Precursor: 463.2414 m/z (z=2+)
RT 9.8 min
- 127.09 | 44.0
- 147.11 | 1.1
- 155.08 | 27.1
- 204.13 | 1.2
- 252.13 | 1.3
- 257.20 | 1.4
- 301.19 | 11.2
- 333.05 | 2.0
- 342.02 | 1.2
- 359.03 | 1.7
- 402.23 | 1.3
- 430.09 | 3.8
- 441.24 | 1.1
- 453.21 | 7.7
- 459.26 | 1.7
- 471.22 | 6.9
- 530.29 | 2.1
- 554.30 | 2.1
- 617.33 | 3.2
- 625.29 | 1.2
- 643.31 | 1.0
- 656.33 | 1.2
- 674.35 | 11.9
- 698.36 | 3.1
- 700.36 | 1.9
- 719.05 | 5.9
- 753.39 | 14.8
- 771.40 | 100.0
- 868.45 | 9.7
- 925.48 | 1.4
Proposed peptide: GPPGSAGTPGK [0.99]
Bond coverage: 10 of 10
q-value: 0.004
Protein: Collagen type I alpha 1 chain (COL1A1, A0A8C6G482)
Precursor neutral mass: 924.468 Da
What each peak is: [(771.40, "y9+"), (127.09, "a2+"), (155.08, "b2+"), (753.39, "y9-H2O+"), (674.35, "y8+"), (301.19, "y3+"), (868.45, "y10+"), (471.22, "PGSAGT internal"), (617.33, "y7+"), (530.29, "y6+"), (459.26, "y5+"), (925.48, "precursor+"), (252.13, "b3+"), (402.23, "y4+"), (656.33, "y8-H2O+"), (625.29, "b8+"), (204.13, "y2+"), (441.24, "y5-H2O+"), (147.11, "y1+")]

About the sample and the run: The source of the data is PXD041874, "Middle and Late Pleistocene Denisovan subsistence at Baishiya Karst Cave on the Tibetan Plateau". The sample: material: bone; setting: modern reference specimen. The digestion used trypsin. The mass spectrometer was Orbitrap Exploris 480.